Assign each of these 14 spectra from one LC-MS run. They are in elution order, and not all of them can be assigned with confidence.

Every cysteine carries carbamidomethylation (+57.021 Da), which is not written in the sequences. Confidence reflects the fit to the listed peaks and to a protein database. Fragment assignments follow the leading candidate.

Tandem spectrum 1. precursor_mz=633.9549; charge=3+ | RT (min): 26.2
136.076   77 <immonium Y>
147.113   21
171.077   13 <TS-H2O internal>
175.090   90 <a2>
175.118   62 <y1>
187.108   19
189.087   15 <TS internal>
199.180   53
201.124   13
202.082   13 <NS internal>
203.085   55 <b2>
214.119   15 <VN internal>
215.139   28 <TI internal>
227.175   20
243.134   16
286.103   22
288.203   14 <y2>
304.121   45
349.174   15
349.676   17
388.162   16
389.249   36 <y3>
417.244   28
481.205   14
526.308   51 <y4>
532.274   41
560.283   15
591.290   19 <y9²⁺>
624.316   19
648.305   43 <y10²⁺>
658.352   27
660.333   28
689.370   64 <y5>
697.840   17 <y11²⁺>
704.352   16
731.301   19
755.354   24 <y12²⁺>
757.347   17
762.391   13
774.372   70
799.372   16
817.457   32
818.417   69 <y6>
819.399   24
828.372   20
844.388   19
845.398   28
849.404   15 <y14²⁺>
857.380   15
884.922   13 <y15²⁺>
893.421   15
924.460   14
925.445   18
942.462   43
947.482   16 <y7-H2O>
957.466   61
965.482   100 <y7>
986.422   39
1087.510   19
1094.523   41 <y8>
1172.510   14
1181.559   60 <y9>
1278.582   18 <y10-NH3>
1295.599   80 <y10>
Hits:
  MATSDVNSEFEYHTIR | 0.99
Likely also present: ILYSHLDDPANQDIER [z=3] - b2 227.18, y3 417.24, y4 532.27, y5 660.33, y6 774.37, y8 942.46, b8 957.47, y10 1172.51

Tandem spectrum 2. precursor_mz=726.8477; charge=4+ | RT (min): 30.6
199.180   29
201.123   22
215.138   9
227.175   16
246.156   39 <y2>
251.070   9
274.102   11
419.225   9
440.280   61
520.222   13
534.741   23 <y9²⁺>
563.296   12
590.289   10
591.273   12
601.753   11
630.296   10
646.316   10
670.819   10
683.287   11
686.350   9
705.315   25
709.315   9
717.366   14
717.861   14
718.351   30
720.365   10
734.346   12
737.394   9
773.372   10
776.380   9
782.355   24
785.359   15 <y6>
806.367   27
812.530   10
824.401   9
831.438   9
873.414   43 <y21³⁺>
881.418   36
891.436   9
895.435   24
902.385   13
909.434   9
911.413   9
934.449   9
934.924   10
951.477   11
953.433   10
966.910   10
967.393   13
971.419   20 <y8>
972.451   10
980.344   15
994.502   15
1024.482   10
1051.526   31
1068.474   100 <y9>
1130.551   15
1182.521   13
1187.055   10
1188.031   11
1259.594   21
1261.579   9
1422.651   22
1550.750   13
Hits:
  TGKPICRPLFMDEYKPGEFYNDAR | 0.90

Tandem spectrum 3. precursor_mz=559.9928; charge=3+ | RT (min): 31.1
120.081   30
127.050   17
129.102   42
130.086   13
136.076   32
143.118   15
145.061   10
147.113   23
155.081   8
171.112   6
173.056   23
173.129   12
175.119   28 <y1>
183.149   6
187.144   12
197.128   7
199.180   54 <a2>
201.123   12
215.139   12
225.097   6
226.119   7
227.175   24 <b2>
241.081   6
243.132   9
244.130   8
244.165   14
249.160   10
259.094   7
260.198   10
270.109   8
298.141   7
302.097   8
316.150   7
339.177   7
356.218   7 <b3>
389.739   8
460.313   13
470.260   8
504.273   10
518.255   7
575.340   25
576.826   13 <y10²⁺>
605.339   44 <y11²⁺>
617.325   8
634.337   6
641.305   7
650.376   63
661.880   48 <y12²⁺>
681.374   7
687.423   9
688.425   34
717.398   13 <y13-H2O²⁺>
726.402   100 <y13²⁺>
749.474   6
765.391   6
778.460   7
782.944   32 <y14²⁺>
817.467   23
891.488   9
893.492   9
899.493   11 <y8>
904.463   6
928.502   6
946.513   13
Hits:
  LLELGPRPDVATQIR | 0.99

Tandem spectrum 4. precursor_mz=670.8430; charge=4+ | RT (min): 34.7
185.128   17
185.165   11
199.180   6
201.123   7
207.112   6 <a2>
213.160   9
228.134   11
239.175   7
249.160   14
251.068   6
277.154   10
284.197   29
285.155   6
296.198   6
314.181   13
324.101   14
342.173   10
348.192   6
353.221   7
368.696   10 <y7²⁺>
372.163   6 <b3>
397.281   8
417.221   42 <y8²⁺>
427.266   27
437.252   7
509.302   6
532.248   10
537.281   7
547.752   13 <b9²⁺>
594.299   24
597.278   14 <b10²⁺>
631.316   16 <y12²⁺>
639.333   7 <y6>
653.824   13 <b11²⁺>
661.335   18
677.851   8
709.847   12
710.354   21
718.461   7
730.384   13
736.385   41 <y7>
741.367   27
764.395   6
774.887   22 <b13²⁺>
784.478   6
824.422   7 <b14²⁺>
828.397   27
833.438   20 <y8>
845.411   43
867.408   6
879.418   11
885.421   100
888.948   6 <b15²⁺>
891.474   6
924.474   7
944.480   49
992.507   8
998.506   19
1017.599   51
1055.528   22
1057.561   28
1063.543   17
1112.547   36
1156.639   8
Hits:
  YAHLDEDLHVLIEVEAPPGQAHAR | 0.90

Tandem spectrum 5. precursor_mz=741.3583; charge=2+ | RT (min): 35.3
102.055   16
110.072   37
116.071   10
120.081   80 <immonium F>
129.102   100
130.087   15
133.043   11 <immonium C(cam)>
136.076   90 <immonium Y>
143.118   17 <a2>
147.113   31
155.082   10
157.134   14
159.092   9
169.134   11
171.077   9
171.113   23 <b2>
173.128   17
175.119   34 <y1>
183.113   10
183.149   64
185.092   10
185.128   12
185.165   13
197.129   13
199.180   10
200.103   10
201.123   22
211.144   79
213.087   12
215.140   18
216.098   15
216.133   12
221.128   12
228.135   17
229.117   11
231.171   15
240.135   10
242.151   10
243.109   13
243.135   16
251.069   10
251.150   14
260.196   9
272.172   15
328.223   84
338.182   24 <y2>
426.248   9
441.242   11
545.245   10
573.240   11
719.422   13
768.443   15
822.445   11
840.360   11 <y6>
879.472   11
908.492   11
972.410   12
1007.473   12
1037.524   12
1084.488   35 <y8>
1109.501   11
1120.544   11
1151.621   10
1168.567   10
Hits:
  AVLNPFCQVDYR | 0.70
  something else | 0.30

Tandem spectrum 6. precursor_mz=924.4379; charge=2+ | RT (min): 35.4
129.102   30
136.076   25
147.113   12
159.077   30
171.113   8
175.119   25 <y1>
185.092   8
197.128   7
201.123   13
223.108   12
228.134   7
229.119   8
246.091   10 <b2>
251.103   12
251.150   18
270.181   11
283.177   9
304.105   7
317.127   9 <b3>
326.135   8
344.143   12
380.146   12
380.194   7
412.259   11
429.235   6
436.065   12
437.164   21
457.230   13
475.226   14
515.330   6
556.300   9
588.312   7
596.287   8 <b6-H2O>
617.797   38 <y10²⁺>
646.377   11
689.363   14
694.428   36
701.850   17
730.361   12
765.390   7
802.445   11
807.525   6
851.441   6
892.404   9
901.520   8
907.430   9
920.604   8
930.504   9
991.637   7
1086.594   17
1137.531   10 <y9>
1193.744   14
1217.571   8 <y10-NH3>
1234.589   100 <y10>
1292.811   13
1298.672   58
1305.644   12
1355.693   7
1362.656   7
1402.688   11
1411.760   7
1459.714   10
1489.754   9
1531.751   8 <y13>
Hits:
  MNAPSIPPENFTCLTR | 0.90

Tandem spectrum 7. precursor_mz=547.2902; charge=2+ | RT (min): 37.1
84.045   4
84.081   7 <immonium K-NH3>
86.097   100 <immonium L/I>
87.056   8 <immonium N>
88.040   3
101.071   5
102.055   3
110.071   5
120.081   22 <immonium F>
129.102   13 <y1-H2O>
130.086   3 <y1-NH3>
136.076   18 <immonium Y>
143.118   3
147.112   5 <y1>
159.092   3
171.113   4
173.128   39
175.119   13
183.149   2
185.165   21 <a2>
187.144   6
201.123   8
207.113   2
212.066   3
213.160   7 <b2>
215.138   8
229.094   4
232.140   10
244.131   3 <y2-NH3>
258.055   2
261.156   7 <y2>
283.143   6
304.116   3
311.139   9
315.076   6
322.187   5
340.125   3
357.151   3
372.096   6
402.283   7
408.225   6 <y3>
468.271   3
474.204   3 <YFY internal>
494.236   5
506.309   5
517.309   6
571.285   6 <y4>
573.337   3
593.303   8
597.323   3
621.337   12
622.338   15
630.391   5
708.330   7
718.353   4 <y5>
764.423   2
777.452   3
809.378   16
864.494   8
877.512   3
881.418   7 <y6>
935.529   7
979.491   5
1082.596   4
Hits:
  VLYFYFNK | 0.99
Likely also present: SLNNQFASFIDKVR [z=3] - y1 175.12, b2 201.12, y3 402.28, y4 517.31, y5 630.39, y7 864.49, y8 935.53, y9 1082.60

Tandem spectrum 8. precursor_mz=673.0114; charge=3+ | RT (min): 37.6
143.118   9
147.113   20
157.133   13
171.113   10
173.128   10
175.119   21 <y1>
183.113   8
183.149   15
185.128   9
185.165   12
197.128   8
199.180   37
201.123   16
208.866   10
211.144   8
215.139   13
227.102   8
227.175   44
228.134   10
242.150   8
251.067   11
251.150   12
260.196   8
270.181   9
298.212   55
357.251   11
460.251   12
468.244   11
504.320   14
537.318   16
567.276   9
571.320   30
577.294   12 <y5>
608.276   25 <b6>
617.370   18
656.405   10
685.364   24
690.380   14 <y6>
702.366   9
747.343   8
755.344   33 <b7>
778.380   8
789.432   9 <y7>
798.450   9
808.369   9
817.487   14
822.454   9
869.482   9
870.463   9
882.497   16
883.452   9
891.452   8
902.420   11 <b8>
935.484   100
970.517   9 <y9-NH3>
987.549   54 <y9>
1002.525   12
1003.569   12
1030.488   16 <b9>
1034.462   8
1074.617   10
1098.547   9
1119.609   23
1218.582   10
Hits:
  HELGGNFFQPTVLSDVTR | 0.90

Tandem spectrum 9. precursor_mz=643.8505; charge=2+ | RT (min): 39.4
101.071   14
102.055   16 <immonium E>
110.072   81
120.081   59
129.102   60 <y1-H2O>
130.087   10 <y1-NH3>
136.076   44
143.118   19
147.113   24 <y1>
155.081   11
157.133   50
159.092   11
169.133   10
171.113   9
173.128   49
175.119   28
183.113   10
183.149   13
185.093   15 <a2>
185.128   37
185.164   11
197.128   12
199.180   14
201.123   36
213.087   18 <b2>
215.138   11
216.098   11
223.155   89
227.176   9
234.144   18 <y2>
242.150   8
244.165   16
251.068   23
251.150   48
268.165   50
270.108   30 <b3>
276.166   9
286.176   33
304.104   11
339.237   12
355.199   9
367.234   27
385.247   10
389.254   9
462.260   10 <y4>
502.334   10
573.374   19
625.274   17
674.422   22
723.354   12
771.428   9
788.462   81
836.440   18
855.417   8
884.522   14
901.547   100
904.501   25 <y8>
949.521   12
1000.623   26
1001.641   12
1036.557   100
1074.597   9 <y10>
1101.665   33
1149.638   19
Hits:
  DPGLSELLLDSK | 0.80
  HISIISAFWGR | 0.15
More than one peptide fits the precursor and some of the fragments.
Likely also present: ALTVLNTALLTR [z=2] - y1 175.12, b2 185.13, y2 276.17, b3 286.18, b4 385.25, y4 502.33, y5 573.37, y6 674.42, y7 788.46, y8 901.55, y10 1101.67

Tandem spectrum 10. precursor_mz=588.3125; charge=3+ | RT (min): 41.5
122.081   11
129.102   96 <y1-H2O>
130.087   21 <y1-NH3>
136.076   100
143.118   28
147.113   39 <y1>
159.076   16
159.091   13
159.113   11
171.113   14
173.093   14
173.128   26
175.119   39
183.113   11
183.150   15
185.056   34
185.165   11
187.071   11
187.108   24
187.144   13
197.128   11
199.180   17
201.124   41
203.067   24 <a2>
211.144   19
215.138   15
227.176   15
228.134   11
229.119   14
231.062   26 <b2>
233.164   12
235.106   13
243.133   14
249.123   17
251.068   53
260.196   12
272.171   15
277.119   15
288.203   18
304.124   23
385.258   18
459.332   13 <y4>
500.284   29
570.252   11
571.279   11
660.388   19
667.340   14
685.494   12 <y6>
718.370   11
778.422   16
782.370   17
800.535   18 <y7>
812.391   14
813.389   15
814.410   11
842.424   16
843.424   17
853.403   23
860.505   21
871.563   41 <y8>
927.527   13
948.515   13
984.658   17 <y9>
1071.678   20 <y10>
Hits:
  DDFENASLADILALKK | 0.99

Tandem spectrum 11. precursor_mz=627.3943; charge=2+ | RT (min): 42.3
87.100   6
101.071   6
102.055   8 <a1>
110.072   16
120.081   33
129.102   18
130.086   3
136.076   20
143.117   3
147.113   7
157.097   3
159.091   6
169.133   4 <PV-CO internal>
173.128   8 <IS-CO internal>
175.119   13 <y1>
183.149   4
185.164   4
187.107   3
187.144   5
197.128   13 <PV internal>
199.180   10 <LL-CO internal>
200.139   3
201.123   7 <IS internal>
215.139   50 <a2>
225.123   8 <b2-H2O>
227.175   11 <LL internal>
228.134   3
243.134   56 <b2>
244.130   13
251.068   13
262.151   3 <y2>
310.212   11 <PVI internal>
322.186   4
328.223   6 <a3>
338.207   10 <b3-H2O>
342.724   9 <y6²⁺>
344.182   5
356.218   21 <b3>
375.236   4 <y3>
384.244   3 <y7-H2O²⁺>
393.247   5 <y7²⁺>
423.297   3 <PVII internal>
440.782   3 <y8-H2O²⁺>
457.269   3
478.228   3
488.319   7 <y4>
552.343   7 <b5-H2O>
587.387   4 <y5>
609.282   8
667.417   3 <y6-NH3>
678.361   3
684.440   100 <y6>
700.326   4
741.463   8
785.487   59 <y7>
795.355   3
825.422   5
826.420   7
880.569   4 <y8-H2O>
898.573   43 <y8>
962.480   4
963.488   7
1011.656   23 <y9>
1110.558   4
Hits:
  ELLLTPVIISR | 0.99

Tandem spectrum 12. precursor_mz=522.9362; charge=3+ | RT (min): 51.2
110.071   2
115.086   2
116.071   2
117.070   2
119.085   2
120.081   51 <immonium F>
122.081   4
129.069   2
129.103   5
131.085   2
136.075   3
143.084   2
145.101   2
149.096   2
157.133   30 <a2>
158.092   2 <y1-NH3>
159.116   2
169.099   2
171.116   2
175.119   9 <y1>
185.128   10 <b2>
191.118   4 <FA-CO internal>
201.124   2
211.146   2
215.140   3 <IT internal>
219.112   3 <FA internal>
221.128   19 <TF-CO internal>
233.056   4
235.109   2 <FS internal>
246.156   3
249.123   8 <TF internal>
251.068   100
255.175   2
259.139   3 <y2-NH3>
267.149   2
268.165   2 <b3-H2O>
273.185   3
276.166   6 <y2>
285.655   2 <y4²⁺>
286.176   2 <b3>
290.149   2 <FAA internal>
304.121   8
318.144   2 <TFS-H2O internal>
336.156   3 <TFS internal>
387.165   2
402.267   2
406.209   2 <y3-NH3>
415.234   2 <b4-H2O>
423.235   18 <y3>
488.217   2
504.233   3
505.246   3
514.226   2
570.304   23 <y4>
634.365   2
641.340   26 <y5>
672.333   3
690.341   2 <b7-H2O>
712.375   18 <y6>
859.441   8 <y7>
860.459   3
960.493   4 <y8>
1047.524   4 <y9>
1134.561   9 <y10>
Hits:
  AITFSSTFAAFFTR | 0.99

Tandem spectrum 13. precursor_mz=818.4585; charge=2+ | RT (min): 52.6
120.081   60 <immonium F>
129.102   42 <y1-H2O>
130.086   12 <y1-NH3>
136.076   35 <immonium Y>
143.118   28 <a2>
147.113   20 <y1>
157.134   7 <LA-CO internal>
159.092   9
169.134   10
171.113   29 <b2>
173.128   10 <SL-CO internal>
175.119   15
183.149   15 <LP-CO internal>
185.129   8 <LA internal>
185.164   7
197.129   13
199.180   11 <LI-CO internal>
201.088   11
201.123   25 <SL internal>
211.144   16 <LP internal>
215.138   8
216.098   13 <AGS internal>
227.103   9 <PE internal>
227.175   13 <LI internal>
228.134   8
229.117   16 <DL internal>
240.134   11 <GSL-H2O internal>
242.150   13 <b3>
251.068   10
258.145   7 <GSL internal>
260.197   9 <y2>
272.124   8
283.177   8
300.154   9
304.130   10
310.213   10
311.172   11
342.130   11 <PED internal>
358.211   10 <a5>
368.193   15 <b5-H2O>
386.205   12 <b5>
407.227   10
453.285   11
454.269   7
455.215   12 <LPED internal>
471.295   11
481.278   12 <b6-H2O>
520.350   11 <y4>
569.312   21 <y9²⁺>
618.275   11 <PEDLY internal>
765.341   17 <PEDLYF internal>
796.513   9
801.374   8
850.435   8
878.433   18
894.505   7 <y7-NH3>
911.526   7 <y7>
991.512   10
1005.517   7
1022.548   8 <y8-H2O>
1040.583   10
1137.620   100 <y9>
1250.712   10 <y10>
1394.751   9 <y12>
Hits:
  GLAGSLPEDLYFLIK | 0.90

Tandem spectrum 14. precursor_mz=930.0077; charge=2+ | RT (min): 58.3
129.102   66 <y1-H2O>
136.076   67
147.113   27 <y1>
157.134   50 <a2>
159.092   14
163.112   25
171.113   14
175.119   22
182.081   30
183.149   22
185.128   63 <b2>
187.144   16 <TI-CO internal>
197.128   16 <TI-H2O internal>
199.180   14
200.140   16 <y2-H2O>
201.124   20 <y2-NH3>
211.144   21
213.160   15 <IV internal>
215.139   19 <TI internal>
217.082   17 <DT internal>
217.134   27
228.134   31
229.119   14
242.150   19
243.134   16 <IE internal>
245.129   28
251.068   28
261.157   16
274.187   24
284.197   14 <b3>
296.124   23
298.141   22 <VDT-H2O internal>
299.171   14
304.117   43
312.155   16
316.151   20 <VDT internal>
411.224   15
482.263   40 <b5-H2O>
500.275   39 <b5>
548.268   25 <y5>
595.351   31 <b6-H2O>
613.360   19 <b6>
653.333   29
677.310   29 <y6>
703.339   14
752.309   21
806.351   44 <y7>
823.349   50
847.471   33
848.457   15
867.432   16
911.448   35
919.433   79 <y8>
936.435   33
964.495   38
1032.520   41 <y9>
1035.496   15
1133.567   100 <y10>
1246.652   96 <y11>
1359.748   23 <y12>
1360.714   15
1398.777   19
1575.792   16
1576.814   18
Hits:
  AIVDTIITIIEENSEAK | 0.99

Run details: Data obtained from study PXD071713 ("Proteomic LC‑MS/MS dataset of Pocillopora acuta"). Species of origin: Pocillopora acuta. Sample conditions: material: whole larvae (pool of 10); time: stage 4 settler. Digestion protease: trypsin. The instrument in this experiment was Q Exactive HF; ions were fragmented by HCD.